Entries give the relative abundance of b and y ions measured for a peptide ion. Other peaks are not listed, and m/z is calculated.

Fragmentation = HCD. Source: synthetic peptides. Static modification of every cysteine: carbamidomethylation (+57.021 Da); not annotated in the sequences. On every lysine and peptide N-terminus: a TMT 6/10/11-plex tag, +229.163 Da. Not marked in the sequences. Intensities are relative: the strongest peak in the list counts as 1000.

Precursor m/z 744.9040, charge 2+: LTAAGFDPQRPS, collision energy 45
584.315,1000 [y5+]
343.254,510 [b1+]
444.302,370 [b2+]
203.103,350 [y2+]
515.339,270 [b3+]
643.398,190 [b5+]
586.376,150 [b4+]
905.493,140 [b7+]
359.204,100 [y3+]
790.466,40 [b6+]
452.220,30 [y8++]
487.262,30 [y4+]
1146.554,10 [y11+]

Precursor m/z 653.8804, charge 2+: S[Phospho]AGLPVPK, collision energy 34
473.328,1000 [y2+]
669.450,410 [y4+]
638.311,220 [b4+]
397.169,190 [b1+]
376.276,140 [y1+]
525.227,70 [b3+]
834.432,70 [b6+]
839.555,50 [y6+]
910.592,40 [y7+]
572.397,30 [y3+]
468.206,20 [b2+]
782.534,20 [y5+]

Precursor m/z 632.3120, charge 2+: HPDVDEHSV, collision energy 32
922.447,1000 [b6+]
530.256,870 [b7++]
573.773,700 [b8++]
793.404,640 [b5+]
367.229,550 [b1+]
342.177,250 [y3+]
579.309,240 [b3+]
897.395,240 [y8+]
461.727,160 [b6++]
471.220,160 [y4+]
205.118,130 [y2+]
397.206,130 [b5++]
685.315,110 [y6+]
678.377,70 [b4+]

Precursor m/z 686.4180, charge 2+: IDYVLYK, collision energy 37
458.281,1000 [b2+]
376.276,300 [y1+]
621.345,210 [b3+]
539.339,170 [y2+]
720.413,170 [b4+]
343.254,160 [b1+]
833.497,150 [b5+]
652.423,130 [y3+]
914.555,100 [y5+]
1029.582,90 [y6+]
751.492,70 [y4+]
996.560,40 [b6+]